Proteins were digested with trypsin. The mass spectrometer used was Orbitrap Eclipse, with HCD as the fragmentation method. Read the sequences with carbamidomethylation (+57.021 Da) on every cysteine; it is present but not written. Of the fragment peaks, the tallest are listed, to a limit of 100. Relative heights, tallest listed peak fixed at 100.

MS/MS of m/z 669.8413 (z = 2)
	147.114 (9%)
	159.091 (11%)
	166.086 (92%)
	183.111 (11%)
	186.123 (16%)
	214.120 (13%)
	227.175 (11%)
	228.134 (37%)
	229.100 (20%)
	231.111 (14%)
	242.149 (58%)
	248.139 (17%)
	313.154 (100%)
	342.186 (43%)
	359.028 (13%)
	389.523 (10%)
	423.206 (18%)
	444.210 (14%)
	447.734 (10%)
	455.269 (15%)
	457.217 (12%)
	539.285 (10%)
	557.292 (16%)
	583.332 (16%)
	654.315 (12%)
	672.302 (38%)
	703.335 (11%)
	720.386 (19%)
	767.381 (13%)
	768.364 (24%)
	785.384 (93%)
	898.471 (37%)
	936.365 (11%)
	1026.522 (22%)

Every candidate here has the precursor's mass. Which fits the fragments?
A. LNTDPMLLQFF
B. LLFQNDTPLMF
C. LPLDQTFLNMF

LNTDPMLLQFF, candidate A. Match counts for b and y ions: 8 for A, 2 for B and 1 for C.

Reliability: 99%
Annotated peaks:
166.086	y1
227.175	internal-LL
228.134	b2
229.100	internal-PM
242.149	internal-LQ
313.154	y2
342.186	internal-PML
444.210	b4
455.269	internal-PMLL
672.302	b6
767.381	b7-H2O
768.364	b7-NH3
785.384	b7
898.471	b8
1026.522	b9